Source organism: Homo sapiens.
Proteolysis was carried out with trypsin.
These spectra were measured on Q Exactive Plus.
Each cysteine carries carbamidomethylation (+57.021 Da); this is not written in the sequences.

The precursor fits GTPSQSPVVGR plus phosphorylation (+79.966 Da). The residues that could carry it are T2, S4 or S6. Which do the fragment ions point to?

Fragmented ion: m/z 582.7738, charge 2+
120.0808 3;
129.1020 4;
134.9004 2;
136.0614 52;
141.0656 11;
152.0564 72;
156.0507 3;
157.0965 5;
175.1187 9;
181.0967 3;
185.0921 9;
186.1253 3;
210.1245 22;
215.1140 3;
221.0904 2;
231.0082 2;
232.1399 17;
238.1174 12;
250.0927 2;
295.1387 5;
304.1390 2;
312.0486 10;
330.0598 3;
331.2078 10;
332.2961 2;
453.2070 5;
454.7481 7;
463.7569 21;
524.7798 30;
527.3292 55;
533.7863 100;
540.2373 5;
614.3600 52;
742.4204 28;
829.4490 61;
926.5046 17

Ion evidence (y9(2+) at 463.7569, y8 at 829.4490 and y9 at 926.5046) fits T2, not S4. The observation of y6 at 614.3600, y7 at 742.4204 and y8 at 829.4490 is consistent with T2 and inconsistent with S6. T2 carries the modification: GT(ph)PSQSPVVGR.

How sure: very strong, 99%
What each peak is: 129.1020 = internal VG-CO, 141.0656 = b2-H3PO4, 157.0965 = internal VG, 175.1187 = y1, 185.0921 = internal PS, 215.1140 = y2-NH3, 232.1399 = y2, 238.1174 = b3-H3PO4, 331.2078 = y3, 453.2070 = b5-H3PO4, 454.7481 = y9-H2O(2+), 463.7569 = y9(2+), 527.3292 = y5, 533.7863 = prec-H3PO4(2+), 540.2373 = b6-H3PO4, 614.3600 = y6, 742.4204 = y7, 829.4490 = y8, 926.5046 = y9